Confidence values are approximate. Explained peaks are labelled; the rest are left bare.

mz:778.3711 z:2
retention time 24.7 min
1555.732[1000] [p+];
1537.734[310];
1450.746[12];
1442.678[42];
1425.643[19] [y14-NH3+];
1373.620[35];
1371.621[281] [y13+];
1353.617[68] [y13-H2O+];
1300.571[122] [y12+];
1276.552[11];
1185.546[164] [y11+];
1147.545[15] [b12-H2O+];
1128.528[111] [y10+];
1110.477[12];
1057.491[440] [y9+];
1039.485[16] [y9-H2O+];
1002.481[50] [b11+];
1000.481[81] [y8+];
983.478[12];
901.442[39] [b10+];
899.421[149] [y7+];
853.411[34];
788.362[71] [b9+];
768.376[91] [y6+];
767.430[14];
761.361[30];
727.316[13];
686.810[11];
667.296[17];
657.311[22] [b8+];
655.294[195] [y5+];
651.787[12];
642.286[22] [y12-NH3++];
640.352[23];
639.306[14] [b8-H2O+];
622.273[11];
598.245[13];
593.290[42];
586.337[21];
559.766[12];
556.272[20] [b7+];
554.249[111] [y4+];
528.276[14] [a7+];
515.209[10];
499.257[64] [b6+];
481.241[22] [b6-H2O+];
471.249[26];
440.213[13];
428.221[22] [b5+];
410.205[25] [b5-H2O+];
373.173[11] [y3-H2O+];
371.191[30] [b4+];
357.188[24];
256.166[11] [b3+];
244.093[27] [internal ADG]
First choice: LAADGAGTMLTYEDK, probability 0.99
Modifications: none
Chemical formula: C66H106N16O25S
Calculated monoisotopic mass: 1554.7236 Da
Explained intensity: 81%
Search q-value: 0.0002
Peptide ends: one end was not made by the enzyme

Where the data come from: Taxonomy: Phytophthora nicotianae. Protein digestion was performed with trypsin. Measurements were performed with timsTOF Pro as the instrument.